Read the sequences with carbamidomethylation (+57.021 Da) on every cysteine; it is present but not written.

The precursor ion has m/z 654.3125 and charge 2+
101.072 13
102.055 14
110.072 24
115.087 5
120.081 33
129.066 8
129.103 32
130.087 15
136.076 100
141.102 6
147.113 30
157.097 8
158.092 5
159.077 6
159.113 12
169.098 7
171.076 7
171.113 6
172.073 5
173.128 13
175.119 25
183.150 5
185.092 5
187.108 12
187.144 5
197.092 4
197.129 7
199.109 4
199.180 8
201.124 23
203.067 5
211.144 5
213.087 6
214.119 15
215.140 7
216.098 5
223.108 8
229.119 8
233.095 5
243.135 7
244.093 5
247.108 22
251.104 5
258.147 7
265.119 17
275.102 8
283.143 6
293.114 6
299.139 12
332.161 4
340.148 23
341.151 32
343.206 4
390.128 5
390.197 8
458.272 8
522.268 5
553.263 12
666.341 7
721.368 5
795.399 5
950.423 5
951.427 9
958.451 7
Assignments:
- y1 +K, 147.113
- y3 +NE, 390.197
- y4 +Y, 553.263
- y5 +I, 666.341
- y6 +E, 795.399
- y7 +Y, 958.451
- b2 +VS, 187.108
- y1-H2O, 129.103
- y1-NH3, 130.087
- y2-H2O, 258.147
- b2-H2O, 169.098
- b3-H2O, 332.161
- a2, 159.113
- imm. E, 102.055
- imm. Y, 136.076
Rank 1: VSYYEIYNEK [0.99]
Formula: C61H86N12O20; Monoisotopic mass: 1306.6081 Da; Cleavages seen: 7 of 9; Source protein: Kinesin heavy chain (unc-116, P34540); Taxon: Caenorhabditis elegans; Measured neutral mass: 1306.610 Da; Order not fixed by the main ion series: V1-S2, N8-E9

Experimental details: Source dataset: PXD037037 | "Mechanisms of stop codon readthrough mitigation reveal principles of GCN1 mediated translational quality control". Organisms in this study: Caenorhabditis elegans and Homo sapiens. Enzyme used for proteolysis: trypsin. Instrument: Q Exactive HF; fragmentation: HCD.